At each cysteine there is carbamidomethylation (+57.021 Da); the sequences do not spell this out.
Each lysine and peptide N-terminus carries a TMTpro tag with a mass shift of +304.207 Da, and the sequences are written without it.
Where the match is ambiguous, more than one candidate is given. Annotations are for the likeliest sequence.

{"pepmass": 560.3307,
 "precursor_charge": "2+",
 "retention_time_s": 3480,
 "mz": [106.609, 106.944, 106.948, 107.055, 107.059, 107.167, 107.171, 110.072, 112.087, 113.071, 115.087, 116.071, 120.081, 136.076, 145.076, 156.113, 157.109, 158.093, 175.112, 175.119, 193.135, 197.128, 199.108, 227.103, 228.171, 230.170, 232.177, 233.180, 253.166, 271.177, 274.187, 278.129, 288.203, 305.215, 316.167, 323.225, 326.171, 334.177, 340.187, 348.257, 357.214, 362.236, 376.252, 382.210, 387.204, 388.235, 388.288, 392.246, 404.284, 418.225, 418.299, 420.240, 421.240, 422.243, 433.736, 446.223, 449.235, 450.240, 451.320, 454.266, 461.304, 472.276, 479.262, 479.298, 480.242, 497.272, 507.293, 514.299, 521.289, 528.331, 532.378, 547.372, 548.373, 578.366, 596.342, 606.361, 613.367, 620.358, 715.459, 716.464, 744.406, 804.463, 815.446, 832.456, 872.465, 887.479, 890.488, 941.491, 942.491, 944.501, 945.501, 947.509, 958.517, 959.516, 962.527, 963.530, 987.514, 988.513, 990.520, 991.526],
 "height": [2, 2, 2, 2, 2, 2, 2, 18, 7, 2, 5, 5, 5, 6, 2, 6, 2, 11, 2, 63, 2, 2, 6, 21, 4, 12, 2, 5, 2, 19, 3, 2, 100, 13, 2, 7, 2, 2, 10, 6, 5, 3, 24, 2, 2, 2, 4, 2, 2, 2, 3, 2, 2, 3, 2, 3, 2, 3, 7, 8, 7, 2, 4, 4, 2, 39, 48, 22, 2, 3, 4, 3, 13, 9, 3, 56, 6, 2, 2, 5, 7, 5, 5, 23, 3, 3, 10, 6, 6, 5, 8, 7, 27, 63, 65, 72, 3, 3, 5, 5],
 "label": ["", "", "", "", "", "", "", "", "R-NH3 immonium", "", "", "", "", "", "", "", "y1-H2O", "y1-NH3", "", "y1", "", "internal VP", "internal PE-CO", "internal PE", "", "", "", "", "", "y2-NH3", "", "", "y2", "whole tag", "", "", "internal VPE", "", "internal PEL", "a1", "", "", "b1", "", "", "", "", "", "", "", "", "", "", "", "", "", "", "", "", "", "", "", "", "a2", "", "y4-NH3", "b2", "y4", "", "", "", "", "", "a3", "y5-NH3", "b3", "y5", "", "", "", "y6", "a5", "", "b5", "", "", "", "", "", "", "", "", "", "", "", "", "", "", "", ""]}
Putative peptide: AMVPELR [0.90]
Chemical formula: C43[13C]7H87N11[15N]2O13S | Calculated mass: 1118.6443 Da | Error: +2.3 ppm | Explained intensity: 50% | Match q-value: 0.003

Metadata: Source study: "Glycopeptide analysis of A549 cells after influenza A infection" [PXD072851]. Recorded for this sample: organism: Homo sapiens; influenza A virus; strain: A549; material: cells; fraction: F13. The peptides result from digestion with trypsin. The experiment used HCD for fragmentation.